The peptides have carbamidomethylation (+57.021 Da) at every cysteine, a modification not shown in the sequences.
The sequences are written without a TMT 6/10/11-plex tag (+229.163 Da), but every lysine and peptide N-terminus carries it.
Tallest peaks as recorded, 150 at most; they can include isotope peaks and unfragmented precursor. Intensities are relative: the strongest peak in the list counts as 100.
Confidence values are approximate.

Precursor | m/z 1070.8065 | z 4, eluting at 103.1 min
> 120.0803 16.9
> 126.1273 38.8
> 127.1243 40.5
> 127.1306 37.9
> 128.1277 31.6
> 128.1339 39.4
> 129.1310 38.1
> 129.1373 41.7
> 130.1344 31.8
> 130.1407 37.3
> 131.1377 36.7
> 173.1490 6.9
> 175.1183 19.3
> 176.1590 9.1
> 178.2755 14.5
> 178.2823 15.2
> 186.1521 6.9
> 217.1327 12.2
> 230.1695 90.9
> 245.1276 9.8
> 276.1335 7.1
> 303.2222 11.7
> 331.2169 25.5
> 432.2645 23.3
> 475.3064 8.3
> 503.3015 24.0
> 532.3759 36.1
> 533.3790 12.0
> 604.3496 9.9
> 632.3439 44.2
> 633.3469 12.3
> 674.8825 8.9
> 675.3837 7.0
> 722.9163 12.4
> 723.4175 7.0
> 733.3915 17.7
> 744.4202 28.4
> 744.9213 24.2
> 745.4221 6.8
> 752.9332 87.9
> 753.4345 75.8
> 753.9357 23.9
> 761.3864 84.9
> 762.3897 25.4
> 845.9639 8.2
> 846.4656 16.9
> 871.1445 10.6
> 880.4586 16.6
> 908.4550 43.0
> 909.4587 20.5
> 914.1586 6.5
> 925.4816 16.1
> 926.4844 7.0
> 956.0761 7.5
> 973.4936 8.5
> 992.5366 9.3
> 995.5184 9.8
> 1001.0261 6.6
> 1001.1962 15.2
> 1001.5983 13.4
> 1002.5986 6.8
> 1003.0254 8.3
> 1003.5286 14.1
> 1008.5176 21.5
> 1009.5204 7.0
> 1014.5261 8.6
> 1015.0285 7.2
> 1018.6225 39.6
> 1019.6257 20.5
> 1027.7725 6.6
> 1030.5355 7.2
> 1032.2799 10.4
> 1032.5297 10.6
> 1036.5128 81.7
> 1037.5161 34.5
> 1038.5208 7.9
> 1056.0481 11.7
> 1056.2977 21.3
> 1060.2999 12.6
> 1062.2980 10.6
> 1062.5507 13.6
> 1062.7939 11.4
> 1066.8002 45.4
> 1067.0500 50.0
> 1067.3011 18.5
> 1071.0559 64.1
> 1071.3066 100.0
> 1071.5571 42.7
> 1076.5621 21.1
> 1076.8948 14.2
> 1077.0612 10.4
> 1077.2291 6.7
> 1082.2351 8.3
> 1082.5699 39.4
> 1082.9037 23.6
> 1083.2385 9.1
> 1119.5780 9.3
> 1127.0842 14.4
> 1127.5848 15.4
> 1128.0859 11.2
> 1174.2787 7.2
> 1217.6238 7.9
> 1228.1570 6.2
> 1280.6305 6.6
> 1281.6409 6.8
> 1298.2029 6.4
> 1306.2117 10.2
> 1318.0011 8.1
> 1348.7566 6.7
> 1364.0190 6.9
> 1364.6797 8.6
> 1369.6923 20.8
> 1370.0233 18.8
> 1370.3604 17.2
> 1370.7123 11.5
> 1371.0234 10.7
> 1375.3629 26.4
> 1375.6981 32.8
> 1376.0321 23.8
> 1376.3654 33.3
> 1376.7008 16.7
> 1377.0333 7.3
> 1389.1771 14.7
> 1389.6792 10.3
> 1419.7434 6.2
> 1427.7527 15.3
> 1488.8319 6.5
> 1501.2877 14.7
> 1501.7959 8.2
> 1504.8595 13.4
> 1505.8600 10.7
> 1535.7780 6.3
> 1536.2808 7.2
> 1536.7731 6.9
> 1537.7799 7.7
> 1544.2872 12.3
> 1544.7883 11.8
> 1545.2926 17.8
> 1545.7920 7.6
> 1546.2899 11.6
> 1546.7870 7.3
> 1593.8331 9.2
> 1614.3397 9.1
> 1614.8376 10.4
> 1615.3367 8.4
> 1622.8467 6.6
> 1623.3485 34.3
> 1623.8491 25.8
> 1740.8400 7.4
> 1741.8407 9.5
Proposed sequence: TTAEEFQPFFNEKTFGAGEADCGLRPLFEKR, 99%
Mods: only the fixed ones | Monoisotopic mass: 4279.1981 Da | Error: -0.3 ppm | Order taken from the database: P8-F9, F10-K13, G16-E19, A20-D21, C22-R25, P26-E29
Marked peaks: 120.0803 = immonium F, 126.1273 = reporter, 127.1243 = reporter, 127.1306 = reporter, 128.1277 = reporter, 128.1339 = reporter, 129.1310 = reporter, 129.1373 = reporter, 130.1344 = reporter, 130.1407 = reporter, 131.1377 = reporter, 175.1183 = y1, 217.1327 = int PF-CO, 230.1695 = cleaved tag, 245.1276 = int PF, 276.1335 = int FQ, 303.2222 = a1, 331.2169 = b1, 432.2645 = b2, 475.3064 = a3, 503.3015 = b3, 532.3759 = y2, 533.3790 = y2 isotope, 604.3496 = a4, 632.3439 = b4, 633.3469 = b4 isotope, 733.3915 = a5, 744.4202 = y10-NH3++, 744.9213 = y10-NH3++ isotope, 745.4221 = y10-NH3++ 2nd isotope, 752.9332 = y10++, 753.4345 = y10++ isotope, 753.9357 = y10++ 2nd isotope, 761.3864 = b5, 762.3897 = b5 isotope, 845.9639 = y12++, 880.4586 = a6, 908.4550 = b6, 909.4587 = b6 isotope, 992.5366 = int PFFNEK, 1001.5983 = y6-NH3, 1002.5986 = y6-NH3 isotope, 1003.0254 = y16++, 1003.5286 = y16++ isotope, 1008.5176 = a7, 1009.5204 = a7 isotope, 1014.5261 = b13++, 1015.0285 = b13++ isotope, 1018.6225 = y6, 1019.6257 = y6 isotope, 1036.5128 = b7, 1037.5161 = b7 isotope, 1038.5208 = b7 2nd isotope, 1056.0481 = b14-H2O++, 1076.5621 = y17++, 1077.0612 = y17++ isotope, 1082.2351 = y24+++, 1127.0842 = y18++, 1127.5848 = y18++ isotope, 1128.0859 = y18++ 2nd isotope, 1280.6305 = b9, 1281.6409 = b9 isotope, 1504.8595 = y10, 1505.8600 = y10 isotope, 1614.3397 = y24-NH3++, 1614.8376 = y24-NH3++ isotope, 1615.3367 = y24-NH3++ 2nd isotope, 1622.8467 = y24++

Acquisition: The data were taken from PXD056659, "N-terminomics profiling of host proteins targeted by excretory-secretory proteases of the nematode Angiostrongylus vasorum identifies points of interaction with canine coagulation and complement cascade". Species listed for the study: Canis lupus familiaris and Angiostrongylus vasorum. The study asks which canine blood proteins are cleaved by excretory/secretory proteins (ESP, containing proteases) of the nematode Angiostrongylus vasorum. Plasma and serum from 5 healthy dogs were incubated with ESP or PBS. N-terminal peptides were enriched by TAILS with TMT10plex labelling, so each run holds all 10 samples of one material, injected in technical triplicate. The sample: material: serum; health: healthy; tmt channels: Angiostrongylus vasorum ESP-treated and PBS control, 5 dogs each; extract: post-polymer N-terminal peptides (TAILS). Digestion was done with trypsin. Which instrument and fragmentation? Orbitrap Fusion Lumos and HCD.